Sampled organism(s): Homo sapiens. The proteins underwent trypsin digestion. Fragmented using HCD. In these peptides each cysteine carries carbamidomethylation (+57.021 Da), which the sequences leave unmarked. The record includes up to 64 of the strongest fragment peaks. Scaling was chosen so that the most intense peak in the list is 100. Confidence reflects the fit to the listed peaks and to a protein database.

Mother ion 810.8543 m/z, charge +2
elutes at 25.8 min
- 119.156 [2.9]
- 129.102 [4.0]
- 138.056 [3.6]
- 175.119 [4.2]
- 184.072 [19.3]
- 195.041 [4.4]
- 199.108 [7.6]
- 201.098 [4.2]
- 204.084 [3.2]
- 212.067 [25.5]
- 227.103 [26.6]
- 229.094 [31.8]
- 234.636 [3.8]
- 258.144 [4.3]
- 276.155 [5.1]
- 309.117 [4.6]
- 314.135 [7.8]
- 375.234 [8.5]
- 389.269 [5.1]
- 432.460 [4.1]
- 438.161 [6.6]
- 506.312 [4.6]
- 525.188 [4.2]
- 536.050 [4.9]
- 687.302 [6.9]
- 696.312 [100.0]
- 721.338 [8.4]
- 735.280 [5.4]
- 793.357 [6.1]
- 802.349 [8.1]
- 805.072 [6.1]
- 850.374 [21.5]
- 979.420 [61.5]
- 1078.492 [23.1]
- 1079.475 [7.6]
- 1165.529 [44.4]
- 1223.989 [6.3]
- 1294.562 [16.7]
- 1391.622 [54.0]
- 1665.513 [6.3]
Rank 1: NNPESVEENTTEEK as its M+1 isotope (prob. 0.90)
Modified residues: none; Formula: C64H102N18O31; Cleavages seen: 8 of 13; Protein: Serine/threonine-protein kinase 33 (STK33, Q9BYT3); Location: 403-416; Species: Homo sapiens; Residues the ladder does not order: N9-E12, E13-K14
Annotated peaks:
696.312: y12²⁺
979.420: y8
1391.622: y12
1165.529: y10
229.094: b2
227.103: internal-PE
212.067: b2-NH3
1078.492: y9
850.374: y7
1294.562: y11
721.338: y6
314.135: internal-PES
199.108: internal-PE-CO
687.302: y12-H2O²⁺
438.161: b4-NH3
276.155: y2
309.117: b3-NH3
258.144: y2-H2O
201.098: a2
525.188: b5-NH3
129.102: y1-H2O